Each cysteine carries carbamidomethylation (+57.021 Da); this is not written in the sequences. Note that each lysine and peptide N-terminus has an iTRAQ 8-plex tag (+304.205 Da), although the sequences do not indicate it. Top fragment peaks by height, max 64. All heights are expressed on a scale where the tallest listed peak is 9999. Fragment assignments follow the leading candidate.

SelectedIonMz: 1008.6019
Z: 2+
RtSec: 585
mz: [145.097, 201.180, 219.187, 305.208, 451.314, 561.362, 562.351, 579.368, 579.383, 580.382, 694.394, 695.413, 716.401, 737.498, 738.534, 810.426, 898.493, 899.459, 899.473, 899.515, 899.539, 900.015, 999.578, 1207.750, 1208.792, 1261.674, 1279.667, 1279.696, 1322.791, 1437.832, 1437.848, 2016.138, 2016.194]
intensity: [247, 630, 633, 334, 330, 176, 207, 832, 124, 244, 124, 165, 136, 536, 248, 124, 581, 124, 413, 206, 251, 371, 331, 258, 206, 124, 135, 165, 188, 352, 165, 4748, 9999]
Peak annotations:
y(1) 451.314
y(2)-H2O 561.362
y(2)-NH3 562.351
y(2) 579.383
y(3) 694.394
b(1) 737.498
parent-H2O^2 999.578
b(5) 1207.750
y(8)-H2O 1261.674
y(8) 1279.667
b(6) 1322.791
b(7) 1437.832
Ranked matches:
* KLEIDDDQK, probability 0.90
Mods: only the fixed ones | Share of listed intensity explained: 12% | Cleavages seen: 5 of 8 | Neutral mass: 2015.189 Da

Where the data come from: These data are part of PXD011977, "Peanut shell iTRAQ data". The origin of the sample is Arachis hypogaea. Experimental condition: run type: fraction series; material: shell; extract: high-pH reversed-phase peptide fraction; itraq channels: mixed treatment conditions. Proteins were subjected to digestion with trypsin. Analysis was carried out on TripleTOF 5600.